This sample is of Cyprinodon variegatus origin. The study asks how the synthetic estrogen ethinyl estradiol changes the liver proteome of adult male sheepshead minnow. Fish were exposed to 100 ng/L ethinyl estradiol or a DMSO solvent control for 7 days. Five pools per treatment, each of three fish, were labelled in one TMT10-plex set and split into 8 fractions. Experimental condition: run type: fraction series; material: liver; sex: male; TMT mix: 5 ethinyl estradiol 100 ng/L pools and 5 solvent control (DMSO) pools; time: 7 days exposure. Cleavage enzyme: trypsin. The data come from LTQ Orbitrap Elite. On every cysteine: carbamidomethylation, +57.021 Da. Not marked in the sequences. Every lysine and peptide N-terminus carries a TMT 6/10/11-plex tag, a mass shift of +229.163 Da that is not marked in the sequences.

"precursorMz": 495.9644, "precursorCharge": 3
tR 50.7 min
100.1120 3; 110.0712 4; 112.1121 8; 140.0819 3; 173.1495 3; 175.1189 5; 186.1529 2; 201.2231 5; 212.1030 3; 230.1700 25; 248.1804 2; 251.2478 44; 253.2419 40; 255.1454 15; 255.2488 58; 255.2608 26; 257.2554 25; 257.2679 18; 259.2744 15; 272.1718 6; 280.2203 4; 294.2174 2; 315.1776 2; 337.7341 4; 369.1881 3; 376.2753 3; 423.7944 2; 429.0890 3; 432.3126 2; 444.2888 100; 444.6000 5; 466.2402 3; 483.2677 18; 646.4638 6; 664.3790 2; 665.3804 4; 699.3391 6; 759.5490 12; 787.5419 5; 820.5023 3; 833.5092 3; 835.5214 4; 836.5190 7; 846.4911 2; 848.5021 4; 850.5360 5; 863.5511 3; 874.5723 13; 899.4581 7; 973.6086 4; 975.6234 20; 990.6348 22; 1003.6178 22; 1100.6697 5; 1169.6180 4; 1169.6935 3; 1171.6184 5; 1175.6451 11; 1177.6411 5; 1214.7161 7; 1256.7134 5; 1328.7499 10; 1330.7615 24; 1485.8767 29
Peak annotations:
175.1189: y1
272.1718: y2
483.2677: y4
699.3391: y6
899.4581: y8
294.2174: b1++
337.7341: b2++
787.5419: b3
874.5723: b4
1003.6178: b5
1100.6697: b6
1214.7161: b7
255.1454: y2-NH3
369.1881: y3-NH3
466.2402: y4-NH3
646.4638: a2
759.5490: a3
975.6234: a5
1485.8767: precursor
230.1700: cleaved tag
Likeliest peptide: KSISEPNPR
Assignment confidence: confident, 99%
PTMs: only the fixed ones
Error: -0.2 ppm
Explained intensity: 29%
Stretches of unproven order: none